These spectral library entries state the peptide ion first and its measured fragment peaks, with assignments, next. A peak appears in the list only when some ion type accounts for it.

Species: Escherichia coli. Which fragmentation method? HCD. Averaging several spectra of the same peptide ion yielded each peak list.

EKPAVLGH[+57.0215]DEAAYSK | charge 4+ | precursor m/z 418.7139
peak_mz = 129.102 i = 100 id = y1-H2O
peak_mz = 130.086 i = 29 id = y1-NH3
peak_mz = 136.076 i = 63 id = immonium Y
peak_mz = 147.113 i = 42 id = y1
peak_mz = 169.097 i = 23 id = b3-H2O^2
peak_mz = 216.134 i = 16 id = y2-H2O
peak_mz = 234.144 i = 59 id = y2
peak_mz = 240.133 i = 25 id = b2-H2O
peak_mz = 258.144 i = 16 id = b2
peak_mz = 268.165 i = 16 id = int. PAV
peak_mz = 397.207 i = 26 id = y3
peak_mz = 408.224 i = 62 id = b4-H2O
peak_mz = 426.234 i = 25 id = b4
peak_mz = 468.245 i = 12 id = y4
peak_mz = 480.218 i = 12 id = int. LGH[+57.0215]D
peak_mz = 489.219 i = 37 id = y8^2
peak_mz = 507.293 i = 22 id = b5-H2O
peak_mz = 517.730 i = 76 id = y9^2
peak_mz = 525.301 i = 14 id = b5
peak_mz = 574.271 i = 74 id = y10^2
peak_mz = 783.349 i = 17 id = y7
Estimated probability: 95%